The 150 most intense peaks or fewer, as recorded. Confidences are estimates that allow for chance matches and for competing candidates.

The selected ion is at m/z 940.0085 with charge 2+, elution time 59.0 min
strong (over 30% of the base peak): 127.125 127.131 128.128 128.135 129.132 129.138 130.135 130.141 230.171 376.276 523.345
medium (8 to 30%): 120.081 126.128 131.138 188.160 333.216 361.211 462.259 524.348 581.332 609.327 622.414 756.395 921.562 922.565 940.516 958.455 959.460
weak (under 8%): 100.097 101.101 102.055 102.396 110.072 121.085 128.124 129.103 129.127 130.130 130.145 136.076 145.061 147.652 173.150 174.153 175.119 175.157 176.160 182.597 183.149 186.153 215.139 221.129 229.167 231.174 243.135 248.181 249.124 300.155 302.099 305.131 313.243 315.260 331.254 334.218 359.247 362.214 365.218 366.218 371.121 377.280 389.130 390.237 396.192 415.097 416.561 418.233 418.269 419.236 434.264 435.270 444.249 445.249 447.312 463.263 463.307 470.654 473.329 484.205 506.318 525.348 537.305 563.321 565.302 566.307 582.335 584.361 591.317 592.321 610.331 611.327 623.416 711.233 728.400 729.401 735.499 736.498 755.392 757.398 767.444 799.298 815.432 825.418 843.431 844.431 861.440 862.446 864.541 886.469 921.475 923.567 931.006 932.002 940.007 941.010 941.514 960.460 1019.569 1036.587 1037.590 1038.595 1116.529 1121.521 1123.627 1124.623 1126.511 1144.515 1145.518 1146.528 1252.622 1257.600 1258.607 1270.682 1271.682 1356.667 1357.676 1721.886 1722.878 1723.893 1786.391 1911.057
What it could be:
  (+229.16)-MTFFSDGELVFK(+229.16) (99%)
Molecular formula: C83[13C]8H137N15[15N]2O23S
Calculated monoisotopic mass: 1878.0003 Da
Share of listed intensity explained: 91%
Cleavages seen: 11 of 11
Protein match: Sarcalumenin (Srl, Q7TQ48)
Organism: Mus musculus
Observed mass: 1878.002 Da
Peak annotations: 102.055 is imm(E), 120.081 is imm(F), 121.085 is imm(F) M+1, 126.128 is reporter ion, 127.125 is reporter ion, 127.131 is reporter ion, 128.124 is reporter ion, 128.128 is reporter ion, 128.135 is reporter ion, 129.127 is reporter ion, 129.132 is reporter ion, 129.138 is reporter ion, 130.130 is reporter ion, 130.135 is reporter ion, 130.141 is reporter ion, 130.145 is reporter ion, 131.138 is reporter ion, 215.139 is EL-CO internal, 221.129 is TF-CO internal, 230.171 is intact tag, 231.174 is intact tag M+1, 243.135 is EL internal, 249.124 is TF internal, 300.155 is GEL internal, 302.099 is DGE internal, 333.216 is a1+, 334.218 is a1+ M+1, 359.247 is y1-NH3+, 361.211 is b1+, 362.214 is b1+ M+1, 376.276 is y1+, 377.280 is y1+ M+1, 389.130 is SDGE internal, 396.192 is TFF internal, 434.264 is a2+, 435.270 is a2+ M+1, 444.249 is b2-H2O+, 445.249 is b2-H2O+ M+1, 462.259 is b2+, 463.263 is b2+ M+1, 506.318 is y2-NH3+, 523.345 is y2+, 524.348 is y2+ M+1, 525.348 is y2+ M+2, 581.332 is a3+, 582.335 is a3+ M+1, 591.317 is b3-H2O+, 592.321 is b3-H2O+ M+1, 609.327 is b3+, 610.331 is b3+ M+1, 622.414 is y3+, 623.416 is y3+ M+1, 728.400 is a4+, 729.401 is a4+ M+1, 735.499 is y4+, 736.498 is y4+ M+1, 756.395 is b4+, 757.398 is b4+ M+1, 815.432 is a5+, 825.418 is b5-H2O+, 843.431 is b5+, 844.431 is b5+ M+1, 864.541 is y5+, 921.562 is y6+, 922.565 is y6+ M+1, 923.567 is y6+ M+2, 931.006 is p-H2O++, 940.007 is p++, 940.516 is p++ M+1, 941.010 is p++ M+2, 941.514 is p++ M+3, 958.455 is b6+, 959.460 is b6+ M+1, 960.460 is b6+ M+2, 1019.569 is y7-NH3+, 1036.587 is y7+, 1037.590 is y7+ M+1, 1038.595 is y7+ M+2, 1116.529 is a8+, 1123.627 is y8+, 1124.623 is y8+ M+1, 1126.511 is b8-H2O+, 1144.515 is b8+, 1145.518 is b8+ M+1, 1146.528 is b8+ M+2, 1257.600 is b9+, 1258.607 is b9+ M+1, 1270.682 is y9+, 1271.682 is y9+ M+1, 1356.667 is b10+, 1357.676 is b10+ M+1

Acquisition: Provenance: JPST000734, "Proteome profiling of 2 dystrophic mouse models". Sample source (organism): Mus musculus. Experimental condition: strain: C57BL/6 background; material: tibialis anterior muscle; health: mixed: healthy and Duchenne muscular dystrophy models; time: 80 weeks of age; multiplexed genotypes: wild type, mdx, mdx52 (3 mice each); fraction: IEF fraction 27. Digestion protease: trypsin. Which instrument and fragmentation? Q Exactive and HCD.